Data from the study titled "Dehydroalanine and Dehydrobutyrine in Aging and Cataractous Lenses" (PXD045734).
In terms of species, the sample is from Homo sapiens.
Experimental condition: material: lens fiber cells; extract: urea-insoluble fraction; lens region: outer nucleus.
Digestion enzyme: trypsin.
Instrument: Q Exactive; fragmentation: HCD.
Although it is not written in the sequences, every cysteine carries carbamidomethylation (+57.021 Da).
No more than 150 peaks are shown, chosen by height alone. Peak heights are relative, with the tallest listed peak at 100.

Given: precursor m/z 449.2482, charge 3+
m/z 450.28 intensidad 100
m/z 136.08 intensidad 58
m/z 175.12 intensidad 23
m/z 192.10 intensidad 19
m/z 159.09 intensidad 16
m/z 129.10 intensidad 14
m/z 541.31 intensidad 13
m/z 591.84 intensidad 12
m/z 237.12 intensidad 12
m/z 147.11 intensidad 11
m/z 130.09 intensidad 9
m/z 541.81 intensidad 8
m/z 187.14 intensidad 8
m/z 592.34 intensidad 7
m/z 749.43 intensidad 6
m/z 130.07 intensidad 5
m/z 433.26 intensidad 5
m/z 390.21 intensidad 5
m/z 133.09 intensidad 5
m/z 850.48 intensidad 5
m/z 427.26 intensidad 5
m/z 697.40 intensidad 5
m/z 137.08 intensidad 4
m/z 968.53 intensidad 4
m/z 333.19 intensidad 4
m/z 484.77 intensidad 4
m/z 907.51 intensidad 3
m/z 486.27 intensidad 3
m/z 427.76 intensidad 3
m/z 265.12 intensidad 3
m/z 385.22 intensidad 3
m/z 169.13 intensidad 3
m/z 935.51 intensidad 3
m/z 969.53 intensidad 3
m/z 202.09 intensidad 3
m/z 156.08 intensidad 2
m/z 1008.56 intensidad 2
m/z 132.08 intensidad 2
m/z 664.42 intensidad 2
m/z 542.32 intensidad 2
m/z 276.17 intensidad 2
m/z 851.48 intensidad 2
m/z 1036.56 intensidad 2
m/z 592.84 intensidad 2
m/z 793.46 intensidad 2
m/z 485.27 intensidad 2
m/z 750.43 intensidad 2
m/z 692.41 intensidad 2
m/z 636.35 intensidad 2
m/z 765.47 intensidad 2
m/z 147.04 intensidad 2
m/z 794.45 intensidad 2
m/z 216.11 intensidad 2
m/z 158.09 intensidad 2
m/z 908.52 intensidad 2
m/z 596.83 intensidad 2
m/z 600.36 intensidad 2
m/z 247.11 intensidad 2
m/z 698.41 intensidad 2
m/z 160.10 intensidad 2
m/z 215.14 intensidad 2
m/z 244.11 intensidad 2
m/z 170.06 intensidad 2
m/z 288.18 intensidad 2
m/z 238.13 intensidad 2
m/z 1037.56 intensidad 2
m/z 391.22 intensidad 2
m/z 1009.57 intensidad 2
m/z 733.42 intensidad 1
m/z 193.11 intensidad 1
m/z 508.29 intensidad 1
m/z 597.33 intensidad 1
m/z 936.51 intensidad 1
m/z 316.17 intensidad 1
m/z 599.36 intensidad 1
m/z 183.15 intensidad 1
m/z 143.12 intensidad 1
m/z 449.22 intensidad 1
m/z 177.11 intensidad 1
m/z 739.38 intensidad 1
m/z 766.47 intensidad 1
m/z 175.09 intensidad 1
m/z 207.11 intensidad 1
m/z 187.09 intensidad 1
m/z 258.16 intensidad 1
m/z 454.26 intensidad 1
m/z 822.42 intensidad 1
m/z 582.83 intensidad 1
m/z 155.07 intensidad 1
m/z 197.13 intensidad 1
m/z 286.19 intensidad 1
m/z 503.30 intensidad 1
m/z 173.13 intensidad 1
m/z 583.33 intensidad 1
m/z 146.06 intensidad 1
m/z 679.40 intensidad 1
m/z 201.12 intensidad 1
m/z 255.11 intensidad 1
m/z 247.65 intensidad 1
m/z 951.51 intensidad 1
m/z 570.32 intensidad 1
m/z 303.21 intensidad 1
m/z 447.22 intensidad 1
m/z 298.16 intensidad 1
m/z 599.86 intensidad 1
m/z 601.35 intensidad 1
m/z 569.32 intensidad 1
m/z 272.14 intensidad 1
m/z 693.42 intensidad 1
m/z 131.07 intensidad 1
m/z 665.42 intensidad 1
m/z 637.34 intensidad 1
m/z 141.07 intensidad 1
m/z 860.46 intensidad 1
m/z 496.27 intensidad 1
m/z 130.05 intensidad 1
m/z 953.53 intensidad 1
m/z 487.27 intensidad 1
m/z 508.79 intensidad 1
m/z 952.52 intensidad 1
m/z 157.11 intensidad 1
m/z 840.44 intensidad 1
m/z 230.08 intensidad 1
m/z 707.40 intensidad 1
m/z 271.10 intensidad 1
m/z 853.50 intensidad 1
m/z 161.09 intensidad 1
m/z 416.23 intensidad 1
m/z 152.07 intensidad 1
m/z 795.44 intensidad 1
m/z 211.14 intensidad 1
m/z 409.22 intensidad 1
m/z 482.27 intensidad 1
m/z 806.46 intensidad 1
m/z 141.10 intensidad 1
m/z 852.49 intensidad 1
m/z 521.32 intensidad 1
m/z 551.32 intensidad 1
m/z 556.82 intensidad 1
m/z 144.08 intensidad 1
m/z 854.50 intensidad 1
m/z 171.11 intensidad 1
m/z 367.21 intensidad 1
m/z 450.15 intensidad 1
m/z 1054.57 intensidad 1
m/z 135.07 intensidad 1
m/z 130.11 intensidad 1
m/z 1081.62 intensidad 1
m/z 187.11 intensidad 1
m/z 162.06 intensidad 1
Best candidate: YTLDRPPIGWK (very high)
Mods: none; Bond coverage: 9 of 10; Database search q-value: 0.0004; Taxon: Homo sapiens; Stretches of unproven order: none
Labelled peaks: 129.10 (y1-H2O); 130.09 (y1-NH3); 136.08 (Imm-Y); 137.08 (Imm-Y iso1); 143.12 (int. IG-CO); 147.11 (y1); 159.09 (Imm-W); 160.10 (Imm-W iso1); 171.11 (int. IG); 183.15 (int. PI-CO); 187.14 (int. TL-CO); 197.13 (int. TL-H2O); 211.14 (int. PI); 215.14 (int. TL); 216.11 (int. GW-CO); 237.12 (a2); 238.13 (a2 iso1); 244.11 (int. GW); 247.11 (b2-H2O); 265.12 (b2); 272.14 (int. DR); 316.17 (y2-NH3); 333.19 (y2); 385.22 (int. LDR); 390.21 (y3); 391.22 (y3 iso1); 427.26 (y7++); 427.76 (y7++ iso1); 482.27 (int. LDRP); 484.77 (y8++); 485.27 (y8++ iso1); 486.27 (y4-NH3); 487.27 (y4-NH3 iso1); 503.30 (y4); 541.31 (y9++); 541.81 (y9++ iso1); 542.32 (y9++ iso2); 582.83 (y10-H2O++); 583.33 (y10-H2O++ iso1); 591.84 (y10++); 592.34 (y10++ iso1); 592.84 (y10++ iso2); 697.40 (y6); 698.41 (y6 iso1); 853.50 (y7); 854.50 (y7 iso1); 951.51 (y8-NH3); 952.52 (y8-NH3 iso1); 953.53 (y8-NH3 iso2); 968.53 (y8); 969.53 (y8 iso1); 1081.62 (y9)